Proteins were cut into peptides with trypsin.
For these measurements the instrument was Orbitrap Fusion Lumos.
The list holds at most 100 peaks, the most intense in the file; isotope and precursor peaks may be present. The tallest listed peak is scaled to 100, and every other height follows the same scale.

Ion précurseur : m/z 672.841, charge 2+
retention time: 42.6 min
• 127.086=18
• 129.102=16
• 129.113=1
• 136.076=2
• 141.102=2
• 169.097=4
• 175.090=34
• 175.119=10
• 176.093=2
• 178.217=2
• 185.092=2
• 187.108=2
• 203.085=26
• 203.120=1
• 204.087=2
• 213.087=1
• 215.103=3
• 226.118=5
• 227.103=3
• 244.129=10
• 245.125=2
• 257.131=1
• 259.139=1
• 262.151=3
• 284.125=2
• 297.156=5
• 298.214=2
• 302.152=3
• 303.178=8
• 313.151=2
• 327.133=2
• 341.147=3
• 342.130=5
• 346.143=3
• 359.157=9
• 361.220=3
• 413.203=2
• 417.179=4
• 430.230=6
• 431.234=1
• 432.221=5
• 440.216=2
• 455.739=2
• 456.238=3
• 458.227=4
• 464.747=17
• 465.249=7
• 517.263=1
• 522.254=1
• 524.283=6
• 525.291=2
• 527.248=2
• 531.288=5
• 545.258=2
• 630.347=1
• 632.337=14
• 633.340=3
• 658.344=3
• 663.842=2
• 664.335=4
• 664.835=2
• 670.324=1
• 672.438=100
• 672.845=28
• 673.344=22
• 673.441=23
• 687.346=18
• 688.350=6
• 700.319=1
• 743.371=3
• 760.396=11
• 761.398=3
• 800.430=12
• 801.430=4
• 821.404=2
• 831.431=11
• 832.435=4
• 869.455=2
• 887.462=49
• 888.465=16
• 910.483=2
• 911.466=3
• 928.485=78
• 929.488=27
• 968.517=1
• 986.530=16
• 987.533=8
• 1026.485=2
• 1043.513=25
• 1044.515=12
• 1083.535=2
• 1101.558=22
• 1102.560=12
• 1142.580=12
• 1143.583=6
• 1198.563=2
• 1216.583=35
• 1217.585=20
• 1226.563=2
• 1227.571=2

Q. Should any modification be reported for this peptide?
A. No reportable modification.

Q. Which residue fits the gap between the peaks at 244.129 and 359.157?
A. The observed gap, 115.028, agrees with the residue mass of aspartate (D), 115.027.

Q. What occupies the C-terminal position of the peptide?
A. It is arginine (R).

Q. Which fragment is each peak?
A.
- 175.119: y1 +R
- 262.151: y2 +S
- 361.220: y3 +V
- 524.283: y4 +Y
- 687.346: y5 +Y
- 800.430: y6 +I
- 887.462: y7 +S
- 986.530: y8 +V
- 1101.558: y9 +D
- 1216.583: y10 +D
- 244.129: b2 +KD
- 359.157: b3 +D
- 458.227: b4 +V
- 545.258: b5 +S
- 658.344: b6 +I
- 821.404: b7 +Y
- 1083.535: b9 +YV
- 245.125: y2-NH3
- 670.324: y5-NH3
- 869.455: y7-H2O
- 968.517: y8-H2O
- 226.118: b2-H2O
- 227.103: b2-NH3
- 341.147: b3-H2O
- 342.130: b3-NH3
- 440.216: b4-H2O
- 527.248: b5-H2O
- 430.230: a4
- 517.263: a5
- 630.347: a6
- 663.842: parent-H2O^2
- 664.335: parent-NH3^2
- 672.845: parent^2
- 129.113: imm R
- 136.076: imm Y
- 431.234: a4 M+1
- 525.291: y4 M+1
- 664.835: parent-NH3^2 M+1
- 673.344: parent^2 M+1
- 688.350: y5 M+1
- 801.430: y6 M+1
- 888.465: y7 M+1
- 987.533: y8 M+1
- 1102.560: y9 M+1
- 1217.585: y10 M+1

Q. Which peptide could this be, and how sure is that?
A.
#1 KDDVSIYYVSR (very strong, 99%)

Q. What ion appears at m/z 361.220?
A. Identity of m/z 361.220: y3 - the last 3 residues (VSR), charge 1+.

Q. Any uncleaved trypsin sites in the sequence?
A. Missed cleavages: 1; C-terminal to K1.